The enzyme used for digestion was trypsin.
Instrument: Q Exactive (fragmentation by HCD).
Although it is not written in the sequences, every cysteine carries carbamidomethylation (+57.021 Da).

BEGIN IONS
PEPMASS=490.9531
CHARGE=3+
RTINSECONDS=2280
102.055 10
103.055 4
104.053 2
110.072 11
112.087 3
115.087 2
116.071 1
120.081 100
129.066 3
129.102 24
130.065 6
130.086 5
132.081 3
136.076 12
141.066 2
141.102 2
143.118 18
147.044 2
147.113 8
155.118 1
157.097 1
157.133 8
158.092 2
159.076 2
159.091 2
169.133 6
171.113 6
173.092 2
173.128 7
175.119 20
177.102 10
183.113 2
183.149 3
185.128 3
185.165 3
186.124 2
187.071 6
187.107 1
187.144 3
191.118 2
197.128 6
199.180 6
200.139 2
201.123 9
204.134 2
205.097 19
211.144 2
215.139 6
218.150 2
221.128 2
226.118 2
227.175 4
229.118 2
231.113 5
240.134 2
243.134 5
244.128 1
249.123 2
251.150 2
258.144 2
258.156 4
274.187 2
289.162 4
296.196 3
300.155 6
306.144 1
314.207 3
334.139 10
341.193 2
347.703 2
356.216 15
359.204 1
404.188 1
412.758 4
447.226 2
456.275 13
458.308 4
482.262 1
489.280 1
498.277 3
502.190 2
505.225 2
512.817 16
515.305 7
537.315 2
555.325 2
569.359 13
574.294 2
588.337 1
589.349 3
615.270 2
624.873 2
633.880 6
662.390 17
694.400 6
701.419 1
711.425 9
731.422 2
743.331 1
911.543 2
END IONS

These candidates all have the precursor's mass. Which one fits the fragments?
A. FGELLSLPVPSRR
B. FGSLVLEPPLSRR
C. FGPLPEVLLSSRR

Final answer: A, FGELLSLPVPSRR. Matches among the b and y ions: 15 for A, 4 for B and 4 for C.

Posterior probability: 0.99
Fragment ions: 102.06 -> immonium E | 112.09 -> immonium R-17 | 120.08 -> immonium F | 158.09 -> y1-17 | 159.08 -> internal GE-28 | 169.13 -> internal PV-28 | 173.13 -> internal LS-28 | 175.12 -> y1 | 177.10 -> a2 | 183.11 -> internal LS-18 | 183.15 -> internal LP-28 | 187.07 -> internal GE | 197.13 -> internal PV | 199.18 -> internal LL-28 | 201.12 -> internal LS | 205.10 -> b2 | 211.14 -> internal LP | 215.14 -> internal EL-28 | 227.18 -> internal LL | 243.13 -> internal EL | 258.16 -> y4^2 | 296.20 -> internal LLS-18 | 300.16 -> internal GEL | 306.14 -> a3 | 314.21 -> internal LLS | 334.14 -> b3 | 341.19 -> internal PSR | 347.70 -> y6-17^2 | 356.22 -> y6^2 | 412.76 -> y7^2 | 447.23 -> b4 | 456.28 -> y8^2 | 498.28 -> y4-17 | 512.82 -> y9^2 | 515.31 -> y4 | 537.32 -> internal PVPSR | 569.36 -> y10^2 | 624.87 -> y11-18^2 | 633.88 -> y11^2 | 662.39 -> y12^2 | 694.40 -> y6-17 | 711.43 -> y6 | 911.54 -> y8